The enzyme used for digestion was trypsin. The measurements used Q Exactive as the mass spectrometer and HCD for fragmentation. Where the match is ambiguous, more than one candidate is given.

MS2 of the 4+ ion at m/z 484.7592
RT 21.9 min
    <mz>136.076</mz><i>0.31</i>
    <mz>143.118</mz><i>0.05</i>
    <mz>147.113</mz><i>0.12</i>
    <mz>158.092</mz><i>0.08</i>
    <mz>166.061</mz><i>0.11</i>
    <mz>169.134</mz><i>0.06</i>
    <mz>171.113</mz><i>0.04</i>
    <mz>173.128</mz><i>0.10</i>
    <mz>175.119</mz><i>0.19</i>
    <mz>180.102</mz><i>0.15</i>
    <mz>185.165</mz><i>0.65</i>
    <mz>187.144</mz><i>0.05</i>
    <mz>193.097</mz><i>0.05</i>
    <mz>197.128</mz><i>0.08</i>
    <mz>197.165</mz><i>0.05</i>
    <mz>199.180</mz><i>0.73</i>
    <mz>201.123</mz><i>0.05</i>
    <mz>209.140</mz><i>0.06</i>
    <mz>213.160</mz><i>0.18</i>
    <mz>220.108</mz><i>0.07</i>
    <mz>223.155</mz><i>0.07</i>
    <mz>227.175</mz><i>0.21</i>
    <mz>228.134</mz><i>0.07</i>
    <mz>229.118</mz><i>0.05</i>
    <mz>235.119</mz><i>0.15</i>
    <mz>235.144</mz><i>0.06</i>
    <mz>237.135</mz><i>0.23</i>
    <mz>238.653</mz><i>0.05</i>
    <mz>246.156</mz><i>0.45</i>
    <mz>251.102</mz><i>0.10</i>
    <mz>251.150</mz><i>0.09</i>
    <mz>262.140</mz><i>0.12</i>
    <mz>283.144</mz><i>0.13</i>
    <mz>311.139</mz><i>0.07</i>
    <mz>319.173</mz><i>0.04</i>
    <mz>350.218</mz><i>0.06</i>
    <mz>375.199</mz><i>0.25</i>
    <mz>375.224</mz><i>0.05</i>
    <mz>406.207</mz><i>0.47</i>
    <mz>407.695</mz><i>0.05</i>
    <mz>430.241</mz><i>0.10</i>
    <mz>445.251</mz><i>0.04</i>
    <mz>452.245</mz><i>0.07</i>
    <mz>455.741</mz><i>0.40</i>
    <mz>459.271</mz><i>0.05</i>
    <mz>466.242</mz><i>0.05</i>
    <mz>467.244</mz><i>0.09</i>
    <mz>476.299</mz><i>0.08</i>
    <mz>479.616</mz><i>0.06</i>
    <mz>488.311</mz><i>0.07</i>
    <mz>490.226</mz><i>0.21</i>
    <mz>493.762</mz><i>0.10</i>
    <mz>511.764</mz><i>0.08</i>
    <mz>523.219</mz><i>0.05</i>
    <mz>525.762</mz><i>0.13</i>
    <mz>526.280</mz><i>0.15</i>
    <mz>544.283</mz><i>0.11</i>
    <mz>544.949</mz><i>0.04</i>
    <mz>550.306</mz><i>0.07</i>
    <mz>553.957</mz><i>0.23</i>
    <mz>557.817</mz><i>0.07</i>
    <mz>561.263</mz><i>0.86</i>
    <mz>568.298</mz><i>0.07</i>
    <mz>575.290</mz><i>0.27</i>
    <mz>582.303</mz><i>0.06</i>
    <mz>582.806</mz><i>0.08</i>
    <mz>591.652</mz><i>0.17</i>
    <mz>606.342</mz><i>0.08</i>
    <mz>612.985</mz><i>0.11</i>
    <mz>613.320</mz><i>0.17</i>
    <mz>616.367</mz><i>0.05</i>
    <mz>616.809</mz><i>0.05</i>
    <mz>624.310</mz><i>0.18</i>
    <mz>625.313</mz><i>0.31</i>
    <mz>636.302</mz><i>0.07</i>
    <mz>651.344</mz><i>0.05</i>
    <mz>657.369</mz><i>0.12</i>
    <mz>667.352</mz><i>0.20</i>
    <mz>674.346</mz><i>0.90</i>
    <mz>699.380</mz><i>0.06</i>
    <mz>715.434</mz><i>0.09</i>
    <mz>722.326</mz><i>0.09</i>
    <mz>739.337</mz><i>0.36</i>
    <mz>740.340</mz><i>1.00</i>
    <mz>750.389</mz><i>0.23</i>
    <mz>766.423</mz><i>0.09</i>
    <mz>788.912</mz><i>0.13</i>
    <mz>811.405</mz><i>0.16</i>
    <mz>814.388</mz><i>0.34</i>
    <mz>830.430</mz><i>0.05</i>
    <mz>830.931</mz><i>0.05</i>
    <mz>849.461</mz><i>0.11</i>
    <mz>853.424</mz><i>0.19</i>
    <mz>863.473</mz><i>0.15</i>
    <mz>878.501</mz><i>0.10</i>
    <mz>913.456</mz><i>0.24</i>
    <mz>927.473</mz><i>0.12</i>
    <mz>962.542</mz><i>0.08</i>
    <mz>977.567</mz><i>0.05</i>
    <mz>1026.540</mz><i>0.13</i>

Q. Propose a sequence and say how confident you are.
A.
* VLM[+15.9949]GIRPQDVHLADEAR (0.99)

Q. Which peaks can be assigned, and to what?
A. y1 = 175.12 | y2 = 246.16 | y3 = 375.20 | y4 = 490.23 | y5 = 561.26 | y6 = 674.35 | y7 = 811.41 | y7^2+ = 406.21 | y8^2+ = 455.74 | y14^2+ = 788.91 | y14^3+ = 526.28 | y15^3+ = 575.29 | y16^3+ = 612.99 | b2 = 213.16 | b9 = 1026.54 | y1-17 = 158.09 | y11-18^2+ = 616.81 | y15-18^2+ = 853.42 | b7-17 = 766.42 | b9-64 = 962.54 | a2 = 185.17 | int. VHL = 350.22 | y16^3+ M+1 = 613.32
Looks chimeric with: LLDGTFSGR, charge 2, m/z 483.26; its peaks: b2 = 227.18 | y3 = 319.17 | y4 = 466.24 | y6 = 624.31 | y7 = 739.34